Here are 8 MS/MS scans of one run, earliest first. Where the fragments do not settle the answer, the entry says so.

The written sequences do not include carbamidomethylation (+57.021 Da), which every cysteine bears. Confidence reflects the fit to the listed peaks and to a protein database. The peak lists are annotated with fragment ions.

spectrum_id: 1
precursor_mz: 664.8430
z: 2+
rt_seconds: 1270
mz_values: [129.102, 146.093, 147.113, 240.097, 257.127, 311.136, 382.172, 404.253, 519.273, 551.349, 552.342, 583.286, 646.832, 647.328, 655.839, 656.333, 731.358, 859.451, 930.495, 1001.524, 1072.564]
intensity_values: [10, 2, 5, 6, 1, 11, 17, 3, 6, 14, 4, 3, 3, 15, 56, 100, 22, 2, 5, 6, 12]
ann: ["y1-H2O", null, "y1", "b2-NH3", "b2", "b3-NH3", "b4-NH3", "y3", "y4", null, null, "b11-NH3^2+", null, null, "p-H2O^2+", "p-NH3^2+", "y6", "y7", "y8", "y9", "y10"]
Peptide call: QQAAAKPDDKEK
Posterior probability: 99%
Bonds covered: 8 of 11 | Residues whose order the peaks leave open: P7-D8, K10-E11

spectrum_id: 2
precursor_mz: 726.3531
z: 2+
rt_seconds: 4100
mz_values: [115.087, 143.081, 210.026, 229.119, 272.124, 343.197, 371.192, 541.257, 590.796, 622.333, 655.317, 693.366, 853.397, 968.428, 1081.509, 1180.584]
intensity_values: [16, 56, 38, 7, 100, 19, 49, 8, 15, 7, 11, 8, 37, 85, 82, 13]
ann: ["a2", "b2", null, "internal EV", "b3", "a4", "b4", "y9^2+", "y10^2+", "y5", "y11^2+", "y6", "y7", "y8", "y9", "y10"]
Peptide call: AAEVIDCATMSRK
Posterior probability: 99%
Bonds covered: 7 of 12 | Residues whose order the peaks leave open: T9-K13

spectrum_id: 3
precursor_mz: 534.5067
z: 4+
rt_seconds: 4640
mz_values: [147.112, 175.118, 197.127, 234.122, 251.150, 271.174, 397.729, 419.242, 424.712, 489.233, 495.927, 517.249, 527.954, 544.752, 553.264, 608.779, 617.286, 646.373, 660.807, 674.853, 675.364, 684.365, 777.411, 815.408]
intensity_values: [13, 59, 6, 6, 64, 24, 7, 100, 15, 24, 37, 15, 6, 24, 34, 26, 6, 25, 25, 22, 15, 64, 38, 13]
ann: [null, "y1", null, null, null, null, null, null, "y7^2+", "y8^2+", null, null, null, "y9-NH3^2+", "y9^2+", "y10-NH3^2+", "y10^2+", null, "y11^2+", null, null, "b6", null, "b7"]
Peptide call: VDRVVDMSQQEAEDTTRR
Posterior probability: 90%
Bonds covered: 7 of 17 | Residues whose order the peaks leave open: V1-D6, A12-R17

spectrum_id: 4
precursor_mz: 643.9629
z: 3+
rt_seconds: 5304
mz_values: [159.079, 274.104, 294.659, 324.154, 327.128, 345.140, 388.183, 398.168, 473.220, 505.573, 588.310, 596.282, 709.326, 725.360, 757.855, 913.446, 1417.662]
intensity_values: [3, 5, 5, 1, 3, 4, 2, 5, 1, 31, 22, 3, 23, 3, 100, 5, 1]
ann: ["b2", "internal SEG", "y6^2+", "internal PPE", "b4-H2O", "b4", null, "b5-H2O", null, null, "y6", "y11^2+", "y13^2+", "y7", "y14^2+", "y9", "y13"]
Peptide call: ASEGAPPEFMSTHPASASR
Posterior probability: 90%
Bonds covered: 8 of 18 | Residues whose order the peaks leave open: A1-S2, E3-G4, P7-E8, F9-M10, S11-T12, P14-R19

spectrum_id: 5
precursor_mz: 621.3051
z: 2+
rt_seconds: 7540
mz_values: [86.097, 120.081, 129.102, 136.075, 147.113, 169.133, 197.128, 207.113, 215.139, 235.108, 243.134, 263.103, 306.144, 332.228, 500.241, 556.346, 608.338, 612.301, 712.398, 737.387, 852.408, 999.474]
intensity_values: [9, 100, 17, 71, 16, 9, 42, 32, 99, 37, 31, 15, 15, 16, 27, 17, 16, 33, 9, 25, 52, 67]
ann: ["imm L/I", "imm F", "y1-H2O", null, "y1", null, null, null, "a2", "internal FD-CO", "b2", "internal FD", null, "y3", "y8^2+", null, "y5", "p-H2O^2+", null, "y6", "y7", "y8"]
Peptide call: ELFDEFEGKK
Posterior probability: 99%
Bonds covered: 6 of 9 | Residues whose order the peaks leave open: E1-L2, F6-E7, G8-K9

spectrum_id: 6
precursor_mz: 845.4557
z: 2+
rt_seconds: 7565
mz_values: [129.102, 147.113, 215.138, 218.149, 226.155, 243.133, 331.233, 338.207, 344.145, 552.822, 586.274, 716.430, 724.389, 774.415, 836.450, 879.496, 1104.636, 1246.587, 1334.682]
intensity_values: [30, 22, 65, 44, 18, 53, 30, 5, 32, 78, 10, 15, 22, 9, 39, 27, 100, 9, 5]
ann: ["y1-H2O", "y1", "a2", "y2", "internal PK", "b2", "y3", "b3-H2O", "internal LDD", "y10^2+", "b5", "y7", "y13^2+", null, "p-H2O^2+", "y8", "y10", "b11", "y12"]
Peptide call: EILDDPKYGSQILAK
Posterior probability: 99%
Bonds covered: 9 of 14 | Residues whose order the peaks leave open: E1-I2, P6-K7, G9-Q11

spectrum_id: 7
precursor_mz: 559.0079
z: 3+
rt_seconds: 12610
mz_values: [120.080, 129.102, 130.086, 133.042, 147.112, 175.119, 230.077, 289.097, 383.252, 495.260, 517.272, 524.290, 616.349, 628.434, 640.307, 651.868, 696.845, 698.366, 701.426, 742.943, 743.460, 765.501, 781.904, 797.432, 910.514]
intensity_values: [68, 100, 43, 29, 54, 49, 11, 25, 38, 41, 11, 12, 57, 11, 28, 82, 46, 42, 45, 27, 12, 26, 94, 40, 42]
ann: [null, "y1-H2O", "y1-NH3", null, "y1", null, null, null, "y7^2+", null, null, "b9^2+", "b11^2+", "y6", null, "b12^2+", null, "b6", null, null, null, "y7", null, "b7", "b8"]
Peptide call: ERMPLAVLHALALIK
Posterior probability: 50%
Close rivals: ERMPIAVLHALALIK 50%
Leucine and isoleucine cannot be told apart here.

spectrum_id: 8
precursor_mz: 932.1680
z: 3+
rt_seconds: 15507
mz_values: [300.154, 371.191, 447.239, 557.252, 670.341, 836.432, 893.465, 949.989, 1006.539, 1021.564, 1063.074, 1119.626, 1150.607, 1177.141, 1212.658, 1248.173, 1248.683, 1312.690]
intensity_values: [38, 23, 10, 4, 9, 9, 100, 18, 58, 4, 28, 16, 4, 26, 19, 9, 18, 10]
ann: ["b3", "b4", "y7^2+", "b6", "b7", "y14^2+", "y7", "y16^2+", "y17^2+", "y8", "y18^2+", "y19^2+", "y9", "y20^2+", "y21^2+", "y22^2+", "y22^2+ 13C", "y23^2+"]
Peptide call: AVEAADLIINIGHDVIEKPPFFMVR
Posterior probability: 99%
Bonds covered: 12 of 24 | Residues whose order the peaks leave open: A1-V2, N10-I11, G12-I16, P19-R25

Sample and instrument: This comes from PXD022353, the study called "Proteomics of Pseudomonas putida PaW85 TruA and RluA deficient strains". In terms of species, the sample is from Pseudomonas putida KT2440. Sample details: strain: PaW85 (KT2440 isogenic); material: whole cells; genotype: rluA deletion; medium: M9 glucose + casamino acids; time: mid-log phase. The proteins underwent trypsin digestion. Acquired on LTQ Orbitrap XL.